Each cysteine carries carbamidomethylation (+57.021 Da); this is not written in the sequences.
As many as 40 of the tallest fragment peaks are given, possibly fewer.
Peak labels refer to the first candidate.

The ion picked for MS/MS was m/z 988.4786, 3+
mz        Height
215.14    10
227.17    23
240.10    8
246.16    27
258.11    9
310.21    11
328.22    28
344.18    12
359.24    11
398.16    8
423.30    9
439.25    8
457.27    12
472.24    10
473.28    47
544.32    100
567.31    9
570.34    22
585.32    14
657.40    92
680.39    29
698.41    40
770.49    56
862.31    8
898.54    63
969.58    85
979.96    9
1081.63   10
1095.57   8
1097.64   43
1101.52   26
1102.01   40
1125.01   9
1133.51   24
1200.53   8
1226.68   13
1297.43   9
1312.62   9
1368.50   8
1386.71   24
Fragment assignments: 246.16 y2 +AR | 359.24 y3 +L | 473.28 y4 +N | 544.32 y5 +A | 657.40 y6 +L | 770.49 y7 +L | 898.54 y8 +Q | 969.58 y9 +A | 1097.64 y10 +Q | 1226.68 y11 +E | 1386.71 y12 +C | 1133.51 y20(2+) | 227.17 b2 +LL | 328.22 b3 +T | 570.34 b5 +LE | 698.41 b6 +Q | 1095.57 b10 | 1101.52 y20-64(2+) | 1125.01 y20-17(2+) | 310.21 b3-18 | 423.30 b4-18 | 680.39 b6-18 | 1312.62 b12-17 | 215.14 internal LT | 240.10 internal EQ-18 | 258.11 internal EQ | 344.18 internal TLE | 398.16 internal PQGD | 457.27 internal LTLE | 472.24 internal TLEQ | 1102.01 y20-64(2+)+i
Assignment: LLTLEQPQGDSM[+15.9949]M[+15.9949]TCEQAQLLANLAR (confidence 0.99)
Modifications: oxidation on M12 and oxidation on M13
Theoretical neutral mass: 2962.4198 Da
Precursor error: -2.0 ppm
Bond coverage: 16 of 25
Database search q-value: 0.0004
Protein match: Catechol O-methyltransferase domain-containing protein 1 (Comtd1, Q8BIG7)
Organism: Mus musculus
Neutral mass: 2962.414 Da
Order taken from the database: L4-E5, P7-D10, S11-T14, A25-R26

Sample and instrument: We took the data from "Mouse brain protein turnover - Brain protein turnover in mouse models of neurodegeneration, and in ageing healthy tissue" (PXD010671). Sampled organism(s): Mus musculus. Sample conditions: medium: heavy lysine (13C6-lysine) diet. The digesting enzyme was trypsin. Acquisition details: instrument Q Exactive, fragmentation HCD.